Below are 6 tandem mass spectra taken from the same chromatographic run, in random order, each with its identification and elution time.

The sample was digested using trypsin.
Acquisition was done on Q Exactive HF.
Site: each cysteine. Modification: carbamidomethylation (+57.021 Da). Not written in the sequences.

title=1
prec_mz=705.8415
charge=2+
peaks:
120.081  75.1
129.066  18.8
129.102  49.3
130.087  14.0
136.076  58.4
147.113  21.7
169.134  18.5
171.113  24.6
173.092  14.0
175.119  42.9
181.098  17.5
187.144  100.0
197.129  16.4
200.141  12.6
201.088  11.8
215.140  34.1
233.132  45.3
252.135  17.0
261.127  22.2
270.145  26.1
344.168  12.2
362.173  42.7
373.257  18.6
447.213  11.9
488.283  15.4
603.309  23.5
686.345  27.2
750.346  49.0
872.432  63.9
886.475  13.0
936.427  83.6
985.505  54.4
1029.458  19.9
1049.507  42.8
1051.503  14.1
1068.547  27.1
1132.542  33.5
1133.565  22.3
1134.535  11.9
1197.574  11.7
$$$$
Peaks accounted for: {"175.119": "y1", "187.144": "a2", "197.129": "b2-H2O", "215.140": "b2", "344.168": "b3-H2O", "362.173": "b3", "373.257": "y3", "488.283": "y4", "603.309": "y5", "686.345": "y6-CH4SO", "750.346": "y6", "872.432": "y7-CH4SO", "936.427": "y7", "985.505": "y8-CH4SO", "1049.507": "y8", "1132.542": "y9-CH4SO"}
First choice: TLM[Oxidation]LWM[Oxidation]DDVVR
Confidence: near certain
RT (min): 79.4

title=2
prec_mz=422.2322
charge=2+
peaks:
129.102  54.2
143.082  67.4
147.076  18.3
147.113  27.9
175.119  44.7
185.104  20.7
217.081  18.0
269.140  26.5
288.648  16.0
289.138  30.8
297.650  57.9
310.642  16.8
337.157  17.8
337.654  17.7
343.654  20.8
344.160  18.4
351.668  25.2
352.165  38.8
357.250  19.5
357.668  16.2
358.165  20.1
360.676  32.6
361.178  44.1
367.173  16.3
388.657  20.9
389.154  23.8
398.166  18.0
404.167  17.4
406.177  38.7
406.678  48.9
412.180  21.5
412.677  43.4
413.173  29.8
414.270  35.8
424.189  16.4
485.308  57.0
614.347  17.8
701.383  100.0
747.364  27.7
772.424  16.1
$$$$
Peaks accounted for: {"129.102": "y1-H2O", "143.082": "b2", "147.113": "y1", "357.250": "y3", "412.180": "b5-H2O", "414.270": "y4", "485.308": "y5", "614.347": "y6", "701.383": "y7", "772.424": "y8"}
First choice: AASEAGPLK
Confidence: near certain
RT (min): 8.7

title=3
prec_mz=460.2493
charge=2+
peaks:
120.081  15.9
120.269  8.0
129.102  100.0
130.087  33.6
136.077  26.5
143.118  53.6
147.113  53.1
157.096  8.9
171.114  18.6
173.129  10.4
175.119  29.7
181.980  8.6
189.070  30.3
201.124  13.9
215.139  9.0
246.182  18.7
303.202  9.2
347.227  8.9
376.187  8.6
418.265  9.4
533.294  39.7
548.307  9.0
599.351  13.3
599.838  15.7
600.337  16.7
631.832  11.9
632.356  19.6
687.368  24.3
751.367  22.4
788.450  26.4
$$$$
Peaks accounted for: {"129.102": "y1-H2O", "130.087": "y1-NH3", "147.113": "y1", "189.070": "b2", "246.182": "y2", "303.202": "y3", "533.294": "y5", "632.356": "y6", "788.450": "y8"}
First choice: MGVVTEGVK
Confidence: near certain
RT (min): 23.1

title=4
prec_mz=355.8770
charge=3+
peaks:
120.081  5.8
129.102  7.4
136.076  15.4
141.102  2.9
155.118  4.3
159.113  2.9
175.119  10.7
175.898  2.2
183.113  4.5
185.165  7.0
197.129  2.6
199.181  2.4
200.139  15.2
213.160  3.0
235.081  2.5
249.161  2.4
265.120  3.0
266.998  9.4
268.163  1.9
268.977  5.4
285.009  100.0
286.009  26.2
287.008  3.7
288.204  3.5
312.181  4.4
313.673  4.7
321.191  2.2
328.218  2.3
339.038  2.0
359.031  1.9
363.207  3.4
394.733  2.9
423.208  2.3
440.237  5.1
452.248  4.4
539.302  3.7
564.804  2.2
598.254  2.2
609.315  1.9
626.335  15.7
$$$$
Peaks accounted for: {"175.119": "y1", "200.139": "a2", "312.181": "y2", "313.673": "y5++", "363.207": "y6++", "423.208": "y3-NH3", "440.237": "y3", "539.302": "y4", "609.315": "y5-NH3", "626.335": "y5"}
First choice: NLLVSVQHR
Confidence: near certain
RT (min): 26.0

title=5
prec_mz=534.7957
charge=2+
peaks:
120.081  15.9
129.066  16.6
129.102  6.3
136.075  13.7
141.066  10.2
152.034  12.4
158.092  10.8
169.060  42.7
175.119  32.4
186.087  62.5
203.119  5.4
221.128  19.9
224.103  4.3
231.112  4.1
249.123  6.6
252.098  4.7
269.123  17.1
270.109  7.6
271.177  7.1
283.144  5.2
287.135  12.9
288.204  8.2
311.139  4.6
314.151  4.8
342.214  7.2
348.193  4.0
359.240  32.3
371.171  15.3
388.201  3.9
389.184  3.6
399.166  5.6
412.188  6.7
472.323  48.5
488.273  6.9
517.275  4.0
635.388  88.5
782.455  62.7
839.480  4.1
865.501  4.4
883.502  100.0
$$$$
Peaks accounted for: {"120.081": "Imm-F", "136.075": "Imm-Y", "158.092": "a2", "169.060": "b2-NH3", "175.119": "y1", "186.087": "b2", "221.128": "internal TF-CO", "231.112": "internal TF-H2O", "249.123": "internal TF", "269.123": "b3-H2O", "270.109": "b3-NH3", "271.177": "y2-NH3", "283.144": "internal FY-CO", "287.135": "b3", "288.204": "y2", "311.139": "internal FY", "342.214": "y3-NH3", "348.193": "internal YLA", "359.240": "y3", "412.188": "internal TFY", "472.323": "y4", "635.388": "y5", "782.455": "y6", "865.501": "y7-H2O", "883.502": "y7"}
First choice: GQTFYLAIR
Confidence: near certain
RT (min): 67.8

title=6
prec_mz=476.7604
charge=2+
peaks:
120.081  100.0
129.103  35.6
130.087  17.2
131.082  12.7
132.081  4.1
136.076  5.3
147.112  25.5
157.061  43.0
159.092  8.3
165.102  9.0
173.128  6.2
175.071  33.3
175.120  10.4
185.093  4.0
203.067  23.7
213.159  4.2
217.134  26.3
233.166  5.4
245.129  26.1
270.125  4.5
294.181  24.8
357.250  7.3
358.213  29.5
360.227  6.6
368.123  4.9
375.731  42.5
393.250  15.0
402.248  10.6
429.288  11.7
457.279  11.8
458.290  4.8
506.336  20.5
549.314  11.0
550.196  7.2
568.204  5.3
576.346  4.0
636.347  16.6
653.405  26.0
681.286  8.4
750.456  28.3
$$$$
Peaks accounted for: {"120.081": "Imm-F", "129.103": "y1-H2O", "130.087": "y1-NH3", "147.112": "y1", "175.071": "a2", "203.067": "b2", "213.159": "internal LV", "217.134": "internal PF-CO", "245.129": "internal PF", "294.181": "y2", "358.213": "internal PFL", "360.227": "internal FLV", "375.731": "y6++", "393.250": "y3", "457.279": "internal PFLV", "506.336": "y4", "653.405": "y5", "750.456": "y6"}
First choice: SDPFLVFK
Confidence: near certain
RT (min): 80.2